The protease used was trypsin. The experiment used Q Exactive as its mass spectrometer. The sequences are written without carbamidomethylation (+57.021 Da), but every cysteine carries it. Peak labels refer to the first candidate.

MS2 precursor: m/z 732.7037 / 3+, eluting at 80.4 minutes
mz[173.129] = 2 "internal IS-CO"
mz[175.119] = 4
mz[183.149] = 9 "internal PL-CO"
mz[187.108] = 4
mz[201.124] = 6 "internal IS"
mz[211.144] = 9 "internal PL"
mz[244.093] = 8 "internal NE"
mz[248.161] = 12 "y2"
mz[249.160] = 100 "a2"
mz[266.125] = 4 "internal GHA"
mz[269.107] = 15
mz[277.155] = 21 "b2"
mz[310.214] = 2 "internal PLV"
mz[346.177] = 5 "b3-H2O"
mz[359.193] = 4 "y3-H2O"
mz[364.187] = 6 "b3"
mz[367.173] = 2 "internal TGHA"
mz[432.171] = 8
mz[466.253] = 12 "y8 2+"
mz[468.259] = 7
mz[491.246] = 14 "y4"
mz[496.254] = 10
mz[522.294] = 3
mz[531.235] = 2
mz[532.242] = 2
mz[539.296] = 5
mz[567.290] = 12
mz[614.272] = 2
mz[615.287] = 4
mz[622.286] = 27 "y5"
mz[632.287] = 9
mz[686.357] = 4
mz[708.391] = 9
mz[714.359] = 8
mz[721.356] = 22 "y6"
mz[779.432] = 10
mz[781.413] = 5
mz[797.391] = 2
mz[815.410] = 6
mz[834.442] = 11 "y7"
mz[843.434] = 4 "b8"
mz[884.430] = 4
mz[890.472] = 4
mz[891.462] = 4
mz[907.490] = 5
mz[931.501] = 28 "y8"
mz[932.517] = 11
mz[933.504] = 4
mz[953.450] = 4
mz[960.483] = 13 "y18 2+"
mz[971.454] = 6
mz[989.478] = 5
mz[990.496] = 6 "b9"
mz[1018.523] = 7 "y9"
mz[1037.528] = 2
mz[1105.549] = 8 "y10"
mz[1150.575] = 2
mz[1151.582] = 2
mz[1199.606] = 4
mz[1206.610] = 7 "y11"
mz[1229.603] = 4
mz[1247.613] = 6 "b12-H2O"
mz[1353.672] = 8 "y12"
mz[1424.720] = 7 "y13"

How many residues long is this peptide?
Length: 20 residues.

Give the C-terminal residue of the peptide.
Lysine (K)

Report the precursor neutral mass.
Mass (neutral) 2195.089 Da, computed as (m/z − 1.00728) × 3.

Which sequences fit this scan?
1) YISLTGHAFTSSPLVMNETK (high, 99%)
Probable second peptide in the scan: MHYVTPDSLNEQASVDFLK, charge 3, m/z 732.02; its peaks: 269.107: b2, 432.171: b3, 522.294: y4, 632.287: b5, 708.391: y6, 779.432: y7, 907.490: y8, 1150.575: y10